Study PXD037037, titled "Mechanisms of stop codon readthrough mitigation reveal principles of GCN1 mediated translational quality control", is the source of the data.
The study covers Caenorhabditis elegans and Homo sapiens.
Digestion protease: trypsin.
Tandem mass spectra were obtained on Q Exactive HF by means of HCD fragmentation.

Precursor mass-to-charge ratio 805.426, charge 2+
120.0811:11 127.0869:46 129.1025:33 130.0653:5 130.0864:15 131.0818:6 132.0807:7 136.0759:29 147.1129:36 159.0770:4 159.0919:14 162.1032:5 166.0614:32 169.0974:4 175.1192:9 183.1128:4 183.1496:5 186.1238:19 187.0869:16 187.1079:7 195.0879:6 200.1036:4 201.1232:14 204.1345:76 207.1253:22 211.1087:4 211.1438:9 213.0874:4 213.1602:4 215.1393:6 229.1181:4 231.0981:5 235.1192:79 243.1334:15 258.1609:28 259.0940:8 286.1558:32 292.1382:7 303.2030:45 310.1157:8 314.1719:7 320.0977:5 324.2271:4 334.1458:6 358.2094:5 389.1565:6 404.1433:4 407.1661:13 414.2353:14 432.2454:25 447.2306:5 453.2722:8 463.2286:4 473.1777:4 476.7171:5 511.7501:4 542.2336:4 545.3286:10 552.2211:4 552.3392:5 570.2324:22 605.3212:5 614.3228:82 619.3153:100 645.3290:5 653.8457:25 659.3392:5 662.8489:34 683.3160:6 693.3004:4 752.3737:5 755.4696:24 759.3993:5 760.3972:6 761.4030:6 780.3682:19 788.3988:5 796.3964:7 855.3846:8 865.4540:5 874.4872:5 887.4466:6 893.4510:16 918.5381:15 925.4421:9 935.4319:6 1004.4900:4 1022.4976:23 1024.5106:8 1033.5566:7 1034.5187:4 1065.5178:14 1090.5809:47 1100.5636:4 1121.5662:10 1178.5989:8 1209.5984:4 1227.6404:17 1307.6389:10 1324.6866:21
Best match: VWPHGDYPLIEVGK
Chance of being right: 99%
Bond coverage: 12 of 13
Matched peaks:
147.1129 → y1
204.1345 → y2
303.2030 → y3
432.2454 → y4
545.3286 → y5
755.4696 → y7
918.5381 → y8
1033.5566 → y9
1090.5809 → y10
1227.6404 → y11
614.3228 → y11^2+
1324.6866 → y12
662.8489 → y12^2+
286.1558 → b2
855.3846 → b7
476.7171 → b8^2+
1065.5178 → b9
1178.5989 → b10
1307.6389 → b11
129.1025 → y1-18
130.0864 → y1-17
186.1238 → y2-18
187.1079 → y2-17
414.2353 → y4-18
605.3212 → y11-18^2+
653.8457 → y12-18^2+
258.1609 → a2
183.1496 → int(PL-28)
195.0879 → int(HG)
201.1232 → int(EV-28)
207.1253 → int(PH-28)
211.1087 → int(EV-18)
211.1438 → int(PL)
215.1393 → int(IE-28)
229.1181 → int(EV)
235.1192 → int(PH)
243.1334 → int(IE)
292.1382 → int(PHG)
310.1157 → int(HGD)
324.2271 → int(PLI)
407.1661 → int(PHGD)
453.2722 → int(PLIE)
473.1777 → int(HGDY)
552.3392 → int(PLIEV)
570.2324 → int(PHGDY)
136.0759 → immonium Y
159.0919 → immonium W